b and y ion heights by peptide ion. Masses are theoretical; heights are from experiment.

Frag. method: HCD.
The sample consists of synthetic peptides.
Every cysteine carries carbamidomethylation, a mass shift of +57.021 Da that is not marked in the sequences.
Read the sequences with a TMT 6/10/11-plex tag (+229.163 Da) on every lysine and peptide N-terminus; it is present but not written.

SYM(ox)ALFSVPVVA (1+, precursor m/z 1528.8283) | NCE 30
1045.523, 100 b7+
958.491, 64 b6+
811.422, 57 b5+
1144.591, 41 b8+
698.338, 31 b4+
627.301, 17 b3+
480.266, 14 b2+
317.202, 10 b1+
385.245, 7 y4+
1340.712, 7 b10+

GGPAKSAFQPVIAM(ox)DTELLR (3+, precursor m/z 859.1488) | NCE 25
651.882, 100 b9++
1273.682, 34 y11+
973.034, 30 b15++
806.485, 22 b12++
631.377, 20 y5+
749.943, 19 b11++
587.853, 16 b8++
514.319, 12 b7++
964.477, 10 y8+
637.345, 9 y11++
1077.561, 9 y9+
842.003, 8 b13++
1088.080, 8 b17++
1302.757, 7 b9+
175.119, 6 y1+
1174.698, 6 b8+
401.287, 4 y3+
700.409, 4 b10++
1144.622, 4 b18++
1401.741, 4 y12+
1548.809, 4 y13+
435.284, 3 b5++
478.800, 3 b6++
1176.629, 3 y10+
746.404, 2 y6+

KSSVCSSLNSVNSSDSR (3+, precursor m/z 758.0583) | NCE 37
262.151, 100 y2+
597.831, 50 b7++
554.315, 31 b6++
711.395, 30 b9++
965.428, 30 y9+
510.799, 28 b5++
381.250, 26 b3++
665.285, 23 y6+
654.373, 22 b8++
851.385, 21 y8+
754.911, 16 b10++
175.119, 13 y1+
430.784, 13 b4++
764.353, 11 y7+
551.242, 10 y5+
1078.512, 8 y10+
1165.544, 7 y11+
1252.576, 7 y12+
1412.607, 7 y13+
761.492, 6 b3+
860.561, 6 b4+
1049.528, 6 b16++
587.428, 5 b1+
1194.655, 5 b7+
294.218, 4 b1++
337.734, 4 b2++
1006.012, 4 b15++
377.178, 3 y3+
464.210, 3 y4+
674.460, 3 b2+
804.445, 3 b11++
1107.623, 3 b6+
1307.739, 3 b8+
1020.591, 2 b5+
1421.782, 2 b9+
1511.675, 2 y14+
1685.740, 2 y16+
1598.708, 1 y15+

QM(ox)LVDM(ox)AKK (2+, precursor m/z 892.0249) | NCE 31
832.444, 100 b5+
951.606, 82 y4+
358.229, 70 b1+
376.276, 47 y1+
476.307, 47 y4++
717.417, 36 b4+
1066.633, 36 y5+
618.348, 29 b3+
505.264, 27 b2+
733.534, 23 y2+
1425.821, 22 y8+
1165.702, 19 y6+
704.391, 17 b8++
1278.786, 16 y7+
713.414, 15 y8++
1407.774, 12 b8+
1050.516, 11 b7+
639.896, 6 y7++
979.479, 5 b6+
583.354, 4 y6++

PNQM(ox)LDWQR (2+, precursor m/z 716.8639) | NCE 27
717.368, 100 y5+
716.360, 7 b4+
489.257, 4 y3+
944.471, 2 b6+

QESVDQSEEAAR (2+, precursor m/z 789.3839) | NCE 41
790.369, 100 y7+
788.399, 91 b5+
175.119, 89 y1+
358.229, 57 b1+
574.303, 51 b3+
317.193, 50 y3+
487.271, 49 b2+
446.236, 43 y4+
673.372, 43 b4+
1091.496, 31 y10+
916.457, 26 b6+
1220.539, 20 y11+
905.396, 15 y8+
662.310, 14 y6+
1003.489, 14 b7+
1004.464, 13 y9+
1132.532, 13 b8+
575.278, 12 y5+
246.156, 11 y2+
1261.575, 11 b9+
1332.612, 6 b10+